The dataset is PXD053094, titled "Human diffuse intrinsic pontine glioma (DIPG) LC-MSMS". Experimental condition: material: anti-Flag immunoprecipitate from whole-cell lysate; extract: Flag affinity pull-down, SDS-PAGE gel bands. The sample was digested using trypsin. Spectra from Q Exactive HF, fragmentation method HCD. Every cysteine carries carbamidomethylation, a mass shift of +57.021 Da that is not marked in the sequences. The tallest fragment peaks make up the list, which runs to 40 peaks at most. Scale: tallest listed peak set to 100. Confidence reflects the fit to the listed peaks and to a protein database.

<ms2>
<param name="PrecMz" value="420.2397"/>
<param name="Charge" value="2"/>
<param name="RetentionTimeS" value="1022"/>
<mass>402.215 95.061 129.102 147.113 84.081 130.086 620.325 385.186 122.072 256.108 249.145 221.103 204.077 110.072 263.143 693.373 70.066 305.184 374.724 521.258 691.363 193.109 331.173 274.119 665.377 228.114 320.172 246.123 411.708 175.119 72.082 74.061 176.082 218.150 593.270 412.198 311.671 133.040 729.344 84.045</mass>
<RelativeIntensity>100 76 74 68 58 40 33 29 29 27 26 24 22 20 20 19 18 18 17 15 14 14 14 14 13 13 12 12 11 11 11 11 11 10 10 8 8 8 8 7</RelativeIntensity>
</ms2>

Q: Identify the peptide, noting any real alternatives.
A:
  SSRPPPAK | 98%

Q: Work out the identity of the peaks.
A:
imm P: 70.066
imm K-NH3: 84.081
y1-H2O: 129.102
y1-NH3: 130.086
y1: 147.113
y2: 218.150
b5++: 263.143
b6++: 311.671
b3: 331.173
a7: 665.377
b7: 693.373

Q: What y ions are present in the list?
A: y1 and y2.

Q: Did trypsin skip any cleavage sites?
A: Missed cleavages: none.

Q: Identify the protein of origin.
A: 28S rRNA (cytosine(4447)-C(5))-methyltransferase (NOP2, P46087), residues 790 to 797.

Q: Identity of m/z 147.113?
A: At m/z 147.113 the ion is y1, which denotes the last residue (K), charge 1+.